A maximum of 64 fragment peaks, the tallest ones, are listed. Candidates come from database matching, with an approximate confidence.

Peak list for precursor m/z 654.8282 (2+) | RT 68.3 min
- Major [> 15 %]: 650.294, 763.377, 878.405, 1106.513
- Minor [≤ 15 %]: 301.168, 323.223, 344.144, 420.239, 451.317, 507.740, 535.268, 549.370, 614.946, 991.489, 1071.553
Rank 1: [TMTpro]-DDDIDIDAI
Posterior probability: 0.99
Other possibilities: n/a
PTMs: a TMTpro tag on the N-terminus
Elemental formula: C49[13C]7H90N10[15N]2O23
Error: +0.1 ppm
Matched intensity: 90%
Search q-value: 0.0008
Organism: Homo sapiens
Order not shown by the fragments: A8-I9
Marked peaks:
344.144 → internal DDI
420.239 → b1
535.268 → b2
650.294 → b3
763.377 → b4
878.405 → b5
991.489 → b6
1106.513 → b7

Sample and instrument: The material is from Homo sapiens. Cleavage enzyme: trypsin. MS/MS acquired on Q Exactive.